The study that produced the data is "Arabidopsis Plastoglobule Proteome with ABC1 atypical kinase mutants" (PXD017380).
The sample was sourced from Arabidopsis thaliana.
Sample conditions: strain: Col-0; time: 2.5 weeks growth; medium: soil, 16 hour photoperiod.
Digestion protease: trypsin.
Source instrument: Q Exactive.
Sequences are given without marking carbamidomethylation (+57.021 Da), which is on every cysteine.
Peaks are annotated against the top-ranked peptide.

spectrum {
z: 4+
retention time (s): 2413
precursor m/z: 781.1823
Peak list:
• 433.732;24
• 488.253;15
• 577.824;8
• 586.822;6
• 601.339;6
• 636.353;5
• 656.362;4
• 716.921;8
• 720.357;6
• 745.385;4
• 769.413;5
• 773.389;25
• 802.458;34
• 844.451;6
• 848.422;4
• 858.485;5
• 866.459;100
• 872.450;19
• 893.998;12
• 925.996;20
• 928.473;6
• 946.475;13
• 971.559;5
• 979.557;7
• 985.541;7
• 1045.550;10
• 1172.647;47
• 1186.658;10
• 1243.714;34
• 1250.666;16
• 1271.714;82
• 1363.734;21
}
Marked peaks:
ion	m/z
y8 2+	433.732
int PGVYA	488.253
b10-H2O 2+	577.824
b10 2+	586.822
int PGVYAI	601.339
b11 2+	636.353
y7	769.413
y8-CH4SO	802.458
b15 2+	844.451
b7	858.485
y8	866.459
y18-CH4SO 2+	893.998
y18 2+	925.996
b8	971.559
y9	979.557
b10	1172.647
y12-CH4SO	1186.658
a11	1243.714
y12	1250.666
b11	1271.714
y13	1363.734
ID: ILVNDRFLSNVPGVYAIGDVIPGPM[Oxidation]LAHK (fairly high, 90%)
Mods: oxidation on M25
Intensity explained: 82%
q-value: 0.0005
Precursor neutral mass: 3120.700 Da
Stretches of unproven order: I1-F7, S9-N10, P12-Y15, G18-V20, G23-K29